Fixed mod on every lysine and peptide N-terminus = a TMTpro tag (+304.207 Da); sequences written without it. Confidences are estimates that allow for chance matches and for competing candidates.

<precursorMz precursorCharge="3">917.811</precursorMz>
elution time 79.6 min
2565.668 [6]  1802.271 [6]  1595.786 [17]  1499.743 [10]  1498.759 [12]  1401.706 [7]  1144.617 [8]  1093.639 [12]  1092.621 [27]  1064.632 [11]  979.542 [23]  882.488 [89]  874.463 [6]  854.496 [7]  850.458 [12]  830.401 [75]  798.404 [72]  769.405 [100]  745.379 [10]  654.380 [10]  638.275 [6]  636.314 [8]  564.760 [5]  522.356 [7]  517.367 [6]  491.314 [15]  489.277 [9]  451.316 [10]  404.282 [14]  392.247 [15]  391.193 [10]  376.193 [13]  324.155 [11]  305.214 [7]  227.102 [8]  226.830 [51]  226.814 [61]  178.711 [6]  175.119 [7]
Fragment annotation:
y1 +R 175.119
y3 +SN 376.193
y4 +I 489.277
y5 +M(+15.99) 636.314
y15²⁺ 830.401
b1 +S 392.247
b2 +V 491.314
b3 +Y 654.380
b4 +D 769.405
b5 +L 882.488
b6 +P 979.542
b7 +I 1092.621
y15-CH4SO²⁺ 798.404
a5 854.496
a7 1064.632
internal-PE 227.102
internal-PPE 324.155
internal-PPEEGQ 638.275
tag ion 305.214
Peptide call: SVYDLPIPPEEGQTATLM(+15.99)ISNR
Confidence: 0.99
Modifications: oxidation on M18
Chemical formula: C114[13C]7H196N28[15N]2O40S
Matched intensity: 65%
Bonds covered: 11 of 21
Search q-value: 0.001
Order taken from the database: P8-L17, S20-N21

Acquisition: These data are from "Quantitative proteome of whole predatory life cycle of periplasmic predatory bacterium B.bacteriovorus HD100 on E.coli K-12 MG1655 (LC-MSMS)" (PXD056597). This sample is of Bdellovibrio bacteriovorus HD100 origin. Experimental condition: strain: HD100 and K-12 MG1655; material: cell pellet; genotype: wild type; medium: Ca/HEPES buffer. Proteolytic enzyme: trypsin. Measurements were performed with Orbitrap Fusion Lumos as the instrument.